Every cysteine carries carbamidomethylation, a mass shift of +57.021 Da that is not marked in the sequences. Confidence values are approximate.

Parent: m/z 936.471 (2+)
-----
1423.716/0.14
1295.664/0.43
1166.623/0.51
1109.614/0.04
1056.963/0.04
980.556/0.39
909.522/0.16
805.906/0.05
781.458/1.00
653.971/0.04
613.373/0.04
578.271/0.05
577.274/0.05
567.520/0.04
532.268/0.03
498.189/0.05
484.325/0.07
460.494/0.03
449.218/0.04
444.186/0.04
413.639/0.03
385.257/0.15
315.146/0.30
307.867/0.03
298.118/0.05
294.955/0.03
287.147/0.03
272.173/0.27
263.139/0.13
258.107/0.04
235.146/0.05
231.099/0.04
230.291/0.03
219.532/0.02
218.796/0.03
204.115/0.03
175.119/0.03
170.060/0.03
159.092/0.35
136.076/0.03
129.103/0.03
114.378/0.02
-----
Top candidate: YVWQEGEAQPAEVLPR
How sure: high
Other contenders: none
Modifications: none
Elemental formula: C85H126N22O26
Matched intensity: 85%
From protein: Indoleamine 2,3-dioxygenase 2 (IDO2, Q6ZQW0)
Protein positions: 94-109
Species: Homo sapiens
Measured neutral mass: 1870.927 Da
Residues the ladder does not order: Y1-V2, P10-A11
What each peak is: 136.076 (immonium Y), 159.092 (immonium W), 175.119 (y1), 235.146 (a2), 258.107 (internal QE), 263.139 (b2), 272.173 (y2), 315.146 (internal WQ), 385.257 (y3), 444.186 (internal WQE), 449.218 (b3), 484.325 (y4), 577.274 (b4), 613.373 (y5), 781.458 (y7), 909.522 (y8), 980.556 (y9), 1109.614 (y10), 1166.623 (y11), 1295.664 (y12), 1423.716 (y13)

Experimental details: Sample species: Homo sapiens. Fragmentation by HCD.